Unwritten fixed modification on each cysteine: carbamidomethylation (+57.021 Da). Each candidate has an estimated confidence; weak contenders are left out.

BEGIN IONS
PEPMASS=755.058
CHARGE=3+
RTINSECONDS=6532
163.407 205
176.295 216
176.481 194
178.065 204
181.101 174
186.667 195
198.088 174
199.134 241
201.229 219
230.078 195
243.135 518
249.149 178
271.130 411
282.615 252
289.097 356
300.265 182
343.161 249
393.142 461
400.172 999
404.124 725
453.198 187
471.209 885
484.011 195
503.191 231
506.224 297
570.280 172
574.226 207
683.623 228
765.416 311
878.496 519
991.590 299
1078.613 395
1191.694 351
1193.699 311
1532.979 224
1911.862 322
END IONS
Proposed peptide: [Formyl]-ELEAVCQDVLSLLDNYLIK, probability 0.90
Monoisotopic mass: 2262.1454 Da | Intensity explained: 66% | Bonds covered: 9 of 18
Peak identities: internal DN 230.08; a2+ 243.14; b2+ 271.13; internal CQ 289.10; internal QDV 343.16; internal DNY 393.14; b3+ 400.17; internal CQD 404.12; b4-H2O+ 453.20; b4+ 471.21; internal VCQD 503.19; internal LDNY 506.22; b5+ 570.28; y6+ 765.42; y7+ 878.50; y8+ 991.59; y9+ 1078.61; y10+ 1191.69

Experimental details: Sample organism: Homo sapiens. The peptides come from proteins digested with trypsin. What were the spectra measured on? Q Exactive HF.